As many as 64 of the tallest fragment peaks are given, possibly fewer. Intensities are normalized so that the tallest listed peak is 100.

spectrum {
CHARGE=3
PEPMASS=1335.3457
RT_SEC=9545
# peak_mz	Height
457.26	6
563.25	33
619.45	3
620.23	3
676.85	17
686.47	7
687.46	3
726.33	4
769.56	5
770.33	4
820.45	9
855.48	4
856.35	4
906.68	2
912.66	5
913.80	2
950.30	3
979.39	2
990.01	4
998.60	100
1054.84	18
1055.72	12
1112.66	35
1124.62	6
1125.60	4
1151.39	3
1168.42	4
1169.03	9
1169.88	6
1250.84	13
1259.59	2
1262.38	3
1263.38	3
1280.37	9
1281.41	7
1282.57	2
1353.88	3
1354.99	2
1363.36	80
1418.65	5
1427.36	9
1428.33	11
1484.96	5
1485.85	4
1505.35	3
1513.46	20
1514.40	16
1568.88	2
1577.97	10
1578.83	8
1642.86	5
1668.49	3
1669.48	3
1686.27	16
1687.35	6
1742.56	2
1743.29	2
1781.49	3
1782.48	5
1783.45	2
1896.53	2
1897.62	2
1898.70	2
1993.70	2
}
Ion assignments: y4 = 686.47 | y6 = 912.66 | y8 = 1124.62 | y8^2+ = 563.25 | y9^2+ = 619.45 | y10^2+ = 676.85 | y12^2+ = 769.56 | y13^2+ = 820.45 | y14^2+ = 855.48 | y18^2+ = 1054.84 | y20^2+ = 1169.03 | y24^2+ = 1427.36 | y25^2+ = 1484.96 | y26^2+ = 1513.46 | y27^2+ = 1577.97 | y29^2+ = 1686.27 | y30^2+ = 1742.56 | b8 = 979.39 | b10 = 1151.39 | b11 = 1280.37 | b14 = 1668.49 | y23-H2O^2+ = 1353.88 | y27-H2O^2+ = 1568.88 | b11-H2O = 1262.38 | y4 iso1 = 687.46 | y6 iso1 = 913.80 | y8 iso1 = 1125.60 | b11-H2O iso1 = 1263.38 | b11 iso1 = 1281.41 | b14 iso1 = 1669.48
Plausible peptides:
  VEYELSEEGDEPQYLDLPSTATSVNIPDLLPGRK[TMT6plex] [99%]
Calculated mass: 4003.0153 Da; Precursor mass error: -0.0 ppm; Cleavages seen: 17 of 33; Protein: Fibronectin (Fn1, P11276); Position in protein: 751-784; Taxon: Mus musculus

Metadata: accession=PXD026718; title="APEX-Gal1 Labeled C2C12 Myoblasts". The sample was sourced from Mus musculus. Conditions of this sample: strain: C2C12; material: myoblast cells; treatment: APEX-galectin-1 proximity labeling; extract: streptavidin enrichment of biotinylated proteins. For digestion, trypsin was used. Acquisition details: instrument Orbitrap Fusion, fragmentation CID. Low-resolution MS/MS; allow 0.5 m/z on fragment masses.